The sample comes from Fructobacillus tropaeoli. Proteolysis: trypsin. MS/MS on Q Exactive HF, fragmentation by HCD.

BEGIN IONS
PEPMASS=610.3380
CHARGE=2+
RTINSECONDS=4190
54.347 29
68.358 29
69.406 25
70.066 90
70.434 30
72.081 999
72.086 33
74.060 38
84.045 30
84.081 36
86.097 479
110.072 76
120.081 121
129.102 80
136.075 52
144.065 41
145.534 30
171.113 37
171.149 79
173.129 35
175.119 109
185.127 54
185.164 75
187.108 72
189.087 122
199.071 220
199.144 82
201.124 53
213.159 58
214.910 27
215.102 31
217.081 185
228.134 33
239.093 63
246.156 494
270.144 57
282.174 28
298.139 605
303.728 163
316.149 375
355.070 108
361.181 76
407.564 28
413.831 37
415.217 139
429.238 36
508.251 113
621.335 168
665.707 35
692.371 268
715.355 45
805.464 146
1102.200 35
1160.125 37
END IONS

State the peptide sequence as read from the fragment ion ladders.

Given a precursor m/z of 610.3380 and a charge of 2+, the neutral mass equals 1218.661 Da.

y ladder, read from the C-terminal end, beginning with water plus a proton (19.018):
y1 175.119: +156.101 = R
y2 246.156: +71.037 = A
y3 361.181: +115.025 = D
y4 508.251: +147.070 = F
y5 621.335: +113.084 = L/I
y6 692.371: +71.036 = A
y7 805.464: +113.093 = L/I
Delta mass, final y ion to intact peptide (MH+): 414.20 = a gap, left open

b ladder, read from the N-terminal end, beginning with a proton (1.007):
b2 217.081: +216.074 = perhaps C + L/I, or D + T, or E + S (order unknown)
b3 316.149: +99.068 = V
b4 415.217: +99.068 = V

These singly charged ions give only part of the sequence: [216.074 Da]VVLALFDAR. Leu and Ile weigh the same, so both are written L.

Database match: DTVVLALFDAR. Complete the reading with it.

DT weighs 216.075, for the gap of 216.074.
The peptide's calculated mass is 1218.661 Da.

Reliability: 0.99
Identified fragments:
175.119 y(1)
246.156 y(2)
361.181 y(3)
508.251 y(4)
621.335 y(5)
692.371 y(6)
805.464 y(7)
217.081 b(2)
316.149 b(3)
415.217 b(4)
199.071 b(2)-18
298.139 b(3)-18
189.087 a(2)
171.149 internal-VV-28
173.129 internal-TV-28
185.127 internal-LA
185.164 internal-VL-28
199.144 internal-VV
201.124 internal-TV
213.159 internal-VL
72.081 immonium V
74.060 immonium T
86.097 immonium L/I
120.081 immonium F